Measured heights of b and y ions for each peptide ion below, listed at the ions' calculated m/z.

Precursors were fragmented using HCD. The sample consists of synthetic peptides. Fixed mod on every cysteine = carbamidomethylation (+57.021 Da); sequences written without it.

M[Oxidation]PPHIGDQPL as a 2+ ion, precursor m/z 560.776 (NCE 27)
(132.102, 200) "y1"
(229.155, 10000) "y2"
(245.095, 200) "b2"
(382.673, 200) "b7++"
(446.703, 2000) "b8++"
(479.207, 200) "b4"
(495.229, 600) "b9++"
(529.262, 500) "y5"
(592.291, 500) "b5"
(649.313, 300) "b6"
(764.340, 1100) "b7"
(876.457, 500) "y8"
(892.398, 9302) "b8"
(973.510, 300) "y9"

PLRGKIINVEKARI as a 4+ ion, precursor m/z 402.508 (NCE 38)
(132.102, 400) "y1"
(211.144, 600) "b2"
(244.171, 300) "y4++"
(276.684, 1300) "b5++"
(288.203, 800) "y2"
(333.227, 1500) "b6++"
(358.227, 600) "y6++"
(359.240, 4600) "y3"
(367.245, 900) "b3"
(415.248, 700) "y7++"
(416.931, 200) "b11+++"
(424.267, 600) "b4"
(466.296, 1700) "y12+++"
(487.335, 9102) "y4"
(492.644, 600) "b13+++"
(552.362, 4500) "b5"
(616.378, 10000) "y5"
(624.893, 100) "b11++"
(665.446, 2300) "b6"
(698.941, 800) "y12++"
(715.446, 3101) "y6"
(829.489, 2300) "y7"
(942.573, 200) "y8"

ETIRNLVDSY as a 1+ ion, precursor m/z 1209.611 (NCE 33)
(500.283, 1000) "b4"
(614.326, 400) "b5"
(727.410, 300) "b6"
(826.478, 300) "b7"
(866.437, 200) "y7"
(941.505, 10000) "b8"
(979.521, 100) "y8"
(1028.537, 500) "b9"
(1080.568, 600) "y9"